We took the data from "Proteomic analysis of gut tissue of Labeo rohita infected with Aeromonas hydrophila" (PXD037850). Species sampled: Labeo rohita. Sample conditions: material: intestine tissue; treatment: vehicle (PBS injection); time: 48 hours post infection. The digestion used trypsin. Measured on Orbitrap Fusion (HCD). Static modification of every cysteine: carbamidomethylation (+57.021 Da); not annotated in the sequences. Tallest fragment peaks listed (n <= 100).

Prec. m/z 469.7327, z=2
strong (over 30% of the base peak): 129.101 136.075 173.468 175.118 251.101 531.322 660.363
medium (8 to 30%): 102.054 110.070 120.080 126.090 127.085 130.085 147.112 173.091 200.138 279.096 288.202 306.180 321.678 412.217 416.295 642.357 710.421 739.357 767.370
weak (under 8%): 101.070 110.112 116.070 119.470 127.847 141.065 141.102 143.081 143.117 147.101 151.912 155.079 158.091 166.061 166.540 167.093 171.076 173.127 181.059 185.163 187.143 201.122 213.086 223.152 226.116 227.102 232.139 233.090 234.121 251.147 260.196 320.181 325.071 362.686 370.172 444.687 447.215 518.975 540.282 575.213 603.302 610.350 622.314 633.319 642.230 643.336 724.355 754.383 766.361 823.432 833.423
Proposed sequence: DYEDKLR, near certain
Chemical formula: C40H63N11O15; Calculated monoisotopic mass: 937.4505 Da; Bonds covered: 6 of 6; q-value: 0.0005; Protein's organism: Labeo rohita
What each peak is: 102.054 = E immonium | 136.075 = Y immonium | 158.091 = y1-NH3 | 175.118 = y1 | 251.101 = a2 | 279.096 = b2 | 288.202 = y2 | 321.678 = y5-H2O^2 | 412.217 = y6^2 | 416.295 = y3 | 531.322 = y4 | 642.357 = y5-H2O | 643.336 = y5-NH3 | 660.363 = y5 | 823.432 = y6